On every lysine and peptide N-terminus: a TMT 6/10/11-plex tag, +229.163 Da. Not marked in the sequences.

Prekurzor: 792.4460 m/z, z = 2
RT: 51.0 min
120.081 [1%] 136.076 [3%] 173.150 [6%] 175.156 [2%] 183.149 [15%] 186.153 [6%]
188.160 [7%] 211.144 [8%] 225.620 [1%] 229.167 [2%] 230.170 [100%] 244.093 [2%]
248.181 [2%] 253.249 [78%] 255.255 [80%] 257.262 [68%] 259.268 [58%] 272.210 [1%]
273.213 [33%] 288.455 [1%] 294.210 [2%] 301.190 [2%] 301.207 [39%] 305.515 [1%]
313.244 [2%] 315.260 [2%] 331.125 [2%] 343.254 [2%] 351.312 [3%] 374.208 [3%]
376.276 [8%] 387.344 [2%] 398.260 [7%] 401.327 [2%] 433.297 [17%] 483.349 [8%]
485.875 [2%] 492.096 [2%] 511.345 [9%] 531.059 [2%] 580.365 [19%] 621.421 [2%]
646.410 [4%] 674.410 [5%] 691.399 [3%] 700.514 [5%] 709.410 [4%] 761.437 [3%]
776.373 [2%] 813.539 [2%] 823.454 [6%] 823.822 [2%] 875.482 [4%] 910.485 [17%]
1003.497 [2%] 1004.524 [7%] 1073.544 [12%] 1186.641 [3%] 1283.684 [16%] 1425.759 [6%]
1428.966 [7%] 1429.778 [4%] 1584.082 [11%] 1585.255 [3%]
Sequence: APIYSNEFGK
Assignment confidence: 99%
Lower-ranked matches: n/a
Formula: C68[13C]8H116N14[15N]2O20 | Intensity explained: 45% | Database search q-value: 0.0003 | Stretches of unproven order: none
Explained peaks:
m/z 230.170: intact tag
m/z 301.207: b(1)
m/z 273.213: a(1)
m/z 580.365: y(3)
m/z 910.485: y(6)
m/z 433.297: y(2)
m/z 1283.684: y(9)
m/z 1073.544: y(7)
m/z 511.345: b(3)
m/z 376.276: y(1)
m/z 483.349: a(3)
m/z 398.260: b(2)
m/z 1004.524: b(7)
m/z 823.454: y(5)
m/z 674.410: b(4)
m/z 875.482: b(6)
m/z 709.410: y(4)
m/z 646.410: a(4)
m/z 136.076: Y immonium
m/z 761.437: b(5)
m/z 374.208: internal PIY
m/z 691.399: y(4)-H2O
m/z 1186.641: y(8)
m/z 331.125: internal SNE
m/z 120.081: F immonium

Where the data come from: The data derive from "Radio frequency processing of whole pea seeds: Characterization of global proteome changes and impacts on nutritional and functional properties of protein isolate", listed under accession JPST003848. The sample is from Lathyrus oleraceus subsp. oleraceus. Sample details: material: seed protein isolate. The proteins had been digested by trypsin. Acquisition instrument: Q Exactive.